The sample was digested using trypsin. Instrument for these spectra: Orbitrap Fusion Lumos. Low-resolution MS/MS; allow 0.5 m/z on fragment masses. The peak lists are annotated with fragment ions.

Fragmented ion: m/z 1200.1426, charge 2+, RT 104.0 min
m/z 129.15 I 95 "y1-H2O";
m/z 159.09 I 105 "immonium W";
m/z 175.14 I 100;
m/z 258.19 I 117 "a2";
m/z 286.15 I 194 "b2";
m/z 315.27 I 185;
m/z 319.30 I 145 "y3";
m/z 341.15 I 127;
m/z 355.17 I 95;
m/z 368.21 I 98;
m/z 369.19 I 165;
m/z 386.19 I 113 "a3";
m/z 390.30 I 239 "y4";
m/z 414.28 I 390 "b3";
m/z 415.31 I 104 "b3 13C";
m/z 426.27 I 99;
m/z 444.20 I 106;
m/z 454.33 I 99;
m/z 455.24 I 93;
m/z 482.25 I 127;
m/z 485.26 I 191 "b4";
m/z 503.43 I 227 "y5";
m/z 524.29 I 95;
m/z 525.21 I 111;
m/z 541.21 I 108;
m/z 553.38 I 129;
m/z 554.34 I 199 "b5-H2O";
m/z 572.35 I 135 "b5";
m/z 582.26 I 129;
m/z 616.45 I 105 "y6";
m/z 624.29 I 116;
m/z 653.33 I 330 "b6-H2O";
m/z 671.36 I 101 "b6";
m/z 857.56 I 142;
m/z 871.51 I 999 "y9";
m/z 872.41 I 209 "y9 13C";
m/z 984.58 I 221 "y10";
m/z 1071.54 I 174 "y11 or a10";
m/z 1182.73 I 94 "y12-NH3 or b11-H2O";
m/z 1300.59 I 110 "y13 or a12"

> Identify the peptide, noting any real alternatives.
VWQASVIEDATQSLPGTILAATK, probability 99%

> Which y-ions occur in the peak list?
y3, y4, y5, y6, y9 and y10.

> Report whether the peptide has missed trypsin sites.
None were missed.